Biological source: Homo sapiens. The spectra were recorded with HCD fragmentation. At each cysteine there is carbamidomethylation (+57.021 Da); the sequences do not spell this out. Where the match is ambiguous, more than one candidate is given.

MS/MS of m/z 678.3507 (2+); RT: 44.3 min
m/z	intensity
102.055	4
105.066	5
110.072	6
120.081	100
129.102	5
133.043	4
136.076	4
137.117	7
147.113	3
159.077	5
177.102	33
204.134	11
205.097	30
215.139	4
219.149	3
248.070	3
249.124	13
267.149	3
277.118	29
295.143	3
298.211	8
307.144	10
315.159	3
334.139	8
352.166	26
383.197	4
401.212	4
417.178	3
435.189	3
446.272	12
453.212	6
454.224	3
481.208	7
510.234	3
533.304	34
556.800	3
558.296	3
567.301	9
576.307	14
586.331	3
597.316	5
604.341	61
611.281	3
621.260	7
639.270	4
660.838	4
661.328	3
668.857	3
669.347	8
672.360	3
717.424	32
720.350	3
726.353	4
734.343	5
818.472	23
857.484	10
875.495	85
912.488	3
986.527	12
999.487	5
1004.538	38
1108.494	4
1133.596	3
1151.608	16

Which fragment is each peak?
mz,ion
102.055,Imm-E
120.081,Imm-F
159.077,int GT
177.102,a2
205.097,b2
215.139,int TI
249.124,int FE-CO
267.149,int FF-CO
277.118,int FE
295.143,int FF
334.139,int FEG
352.166,b3
435.189,int FEGT
446.272,y5
453.212,a4
481.208,b4
533.304,y6
567.301,y12-H2O 2+
576.307,y12 2+
586.331,y7-H2O
604.341,y7
669.347,p-H2O 2+
717.424,y8
818.472,y9
857.484,y10-H2O
875.495,y10
986.527,y11-H2O
1004.538,y11
1133.596,y12-H2O
1151.608,y12

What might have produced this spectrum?
GFFEGTIASKGKGG (0.99)

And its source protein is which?
Coatomer subunit alpha (COPA, P53621), residues 816 to 829.

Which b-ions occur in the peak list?
b2, b3 and b4.

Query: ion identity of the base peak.
The peak at m/z 120.081 is the ion Imm-F, which here means the immonium ion of phenylalanine.